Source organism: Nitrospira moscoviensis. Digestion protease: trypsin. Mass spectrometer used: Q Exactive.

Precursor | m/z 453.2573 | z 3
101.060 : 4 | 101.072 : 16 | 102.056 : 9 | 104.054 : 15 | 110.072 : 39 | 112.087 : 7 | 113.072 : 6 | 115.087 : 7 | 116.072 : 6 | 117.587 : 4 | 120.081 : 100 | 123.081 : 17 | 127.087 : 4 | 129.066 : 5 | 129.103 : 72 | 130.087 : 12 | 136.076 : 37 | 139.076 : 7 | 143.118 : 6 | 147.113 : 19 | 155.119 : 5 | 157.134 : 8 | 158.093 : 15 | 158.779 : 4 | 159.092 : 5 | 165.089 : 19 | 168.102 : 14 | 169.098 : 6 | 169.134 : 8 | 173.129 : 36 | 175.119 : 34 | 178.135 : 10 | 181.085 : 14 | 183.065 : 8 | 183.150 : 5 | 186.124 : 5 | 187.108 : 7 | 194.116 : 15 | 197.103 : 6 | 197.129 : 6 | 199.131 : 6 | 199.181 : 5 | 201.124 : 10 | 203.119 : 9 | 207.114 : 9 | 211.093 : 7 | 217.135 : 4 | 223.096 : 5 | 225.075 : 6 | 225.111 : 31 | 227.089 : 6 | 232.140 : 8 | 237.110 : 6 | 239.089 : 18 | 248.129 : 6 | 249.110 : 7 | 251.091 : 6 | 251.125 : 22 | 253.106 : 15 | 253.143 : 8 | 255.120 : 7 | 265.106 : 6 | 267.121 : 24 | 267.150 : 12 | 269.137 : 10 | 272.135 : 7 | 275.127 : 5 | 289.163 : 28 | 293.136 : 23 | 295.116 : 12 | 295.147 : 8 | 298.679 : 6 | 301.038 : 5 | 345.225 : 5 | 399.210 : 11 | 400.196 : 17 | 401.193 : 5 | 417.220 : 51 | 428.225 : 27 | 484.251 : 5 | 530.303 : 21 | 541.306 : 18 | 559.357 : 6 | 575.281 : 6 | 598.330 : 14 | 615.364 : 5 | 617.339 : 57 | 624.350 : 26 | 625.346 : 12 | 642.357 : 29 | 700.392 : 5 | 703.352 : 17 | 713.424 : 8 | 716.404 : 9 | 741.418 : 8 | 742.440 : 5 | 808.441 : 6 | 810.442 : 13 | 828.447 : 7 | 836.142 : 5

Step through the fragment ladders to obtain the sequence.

At charge 3+, a precursor m/z of 453.2573 gives a neutral mass of 1356.750 Da.

y ions, from the C-terminus, starting at water plus a proton (19.018):
y1 175.119: +156.101 = R
y2 232.140: +57.021 = G
y3 289.163: +57.023 = G
y4 417.220: +128.057 = Q
y5 530.303: +113.083 = L/I
y6 617.339: +87.036 = S
y7 716.404: +99.065 = V
Subtracting the last y ion from MH+: 641.35 = a gap, left open

b ions, from the N-terminus, starting at a proton (1.007):
b ion 428.225: +427.218 = a gap, left open
b ion 541.306: +113.081 = L/I
b ion 642.357: +101.051 = T
b ion 741.418: +99.061 = V
b ion 828.447: +87.029 = S

From these steps alone: {427.218}LTVSLQGGR. L = Leu or Ile.

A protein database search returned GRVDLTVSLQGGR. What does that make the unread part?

427.218 Da is GRVD, whose residues add up to 427.218.
The whole peptide comes to 1356.747 Da, against 1356.750 measured.

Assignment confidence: firm, 99%
Ion assignments: 101.072 = Imm-Q; 112.087 = Imm-R-NH3; 158.093 = y1-NH3+; 175.119 = y1+; 197.103 = b2-NH3+; 232.140 = y2+; 272.135 = y3-NH3+; 289.163 = y3+; 399.210 = y4-H2O+; 400.196 = y4-NH3+; 417.220 = y4+; 428.225 = b4+; 530.303 = y5+; 541.306 = b5+; 617.339 = y6+; 624.350 = b6-H2O+; 642.357 = b6+; 716.404 = y7+; 741.418 = b7+; 810.442 = b8-H2O+; 828.447 = b8+